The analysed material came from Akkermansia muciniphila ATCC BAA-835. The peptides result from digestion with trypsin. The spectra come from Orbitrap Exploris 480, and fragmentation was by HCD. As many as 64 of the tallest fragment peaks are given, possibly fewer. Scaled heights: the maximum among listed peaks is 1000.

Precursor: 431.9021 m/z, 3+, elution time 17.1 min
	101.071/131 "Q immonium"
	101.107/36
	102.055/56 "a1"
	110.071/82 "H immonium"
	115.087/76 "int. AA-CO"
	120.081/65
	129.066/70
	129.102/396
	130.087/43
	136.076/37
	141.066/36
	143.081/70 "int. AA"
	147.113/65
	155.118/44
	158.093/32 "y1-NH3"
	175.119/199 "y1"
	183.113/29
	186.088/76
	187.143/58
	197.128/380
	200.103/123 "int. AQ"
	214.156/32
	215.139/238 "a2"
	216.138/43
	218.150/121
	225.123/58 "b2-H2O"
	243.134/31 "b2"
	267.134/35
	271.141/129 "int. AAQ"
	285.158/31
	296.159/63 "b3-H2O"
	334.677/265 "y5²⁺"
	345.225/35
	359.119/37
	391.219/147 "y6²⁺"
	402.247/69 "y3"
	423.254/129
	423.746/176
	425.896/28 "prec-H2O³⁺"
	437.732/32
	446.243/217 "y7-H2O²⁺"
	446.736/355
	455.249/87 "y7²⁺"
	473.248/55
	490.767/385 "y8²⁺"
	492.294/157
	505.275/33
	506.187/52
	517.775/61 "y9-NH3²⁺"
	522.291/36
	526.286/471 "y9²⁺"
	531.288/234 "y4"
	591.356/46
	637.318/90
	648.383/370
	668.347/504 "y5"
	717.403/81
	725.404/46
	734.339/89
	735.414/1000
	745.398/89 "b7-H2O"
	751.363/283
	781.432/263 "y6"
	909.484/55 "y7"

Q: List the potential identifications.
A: ELAAQIHENIR
Probability: 99%
Further peaks fit a co-eluting peptide: KSGVFGLR/2 at m/z 432.26, with 345.225 is y3, 492.294 is y4, 648.383 is y6, 735.414 is y7